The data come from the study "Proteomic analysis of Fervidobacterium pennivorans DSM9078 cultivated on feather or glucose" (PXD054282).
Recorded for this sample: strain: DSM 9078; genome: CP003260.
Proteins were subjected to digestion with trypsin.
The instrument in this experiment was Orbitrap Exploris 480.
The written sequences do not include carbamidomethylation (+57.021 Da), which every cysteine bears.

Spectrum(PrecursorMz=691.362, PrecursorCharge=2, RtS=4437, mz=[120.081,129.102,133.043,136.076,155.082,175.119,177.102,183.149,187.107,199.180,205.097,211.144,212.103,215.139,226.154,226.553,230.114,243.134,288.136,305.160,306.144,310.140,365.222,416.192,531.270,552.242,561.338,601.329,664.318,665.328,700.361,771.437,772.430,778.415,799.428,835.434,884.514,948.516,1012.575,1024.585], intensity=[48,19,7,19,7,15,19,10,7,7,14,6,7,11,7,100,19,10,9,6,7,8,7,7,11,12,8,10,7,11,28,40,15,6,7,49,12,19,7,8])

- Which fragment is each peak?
  y7 (835.434), F immonium (120.081), y7-CH4SO (771.437), b7-NH3 (700.361), a2 (177.102), y8 (948.516), y1 (175.119), b2 (205.097), y4 (552.242), y8-CH4SO (884.514), y5 (665.328), y5-CH4SO (601.329), b3-H2O (288.136), b3 (306.144), b4-H2O (416.192), y9-CH4SO (1012.575), y6 (778.415)

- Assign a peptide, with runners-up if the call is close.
  GFTQLGLLEM(ox)TR (99%)

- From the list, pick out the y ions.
  y1, y4, y5, y6, y7 and y8.

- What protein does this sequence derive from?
  Ribonuclease, Rne/Rng family (Ferpe_0374, H9UAH1), residues 358 to 369.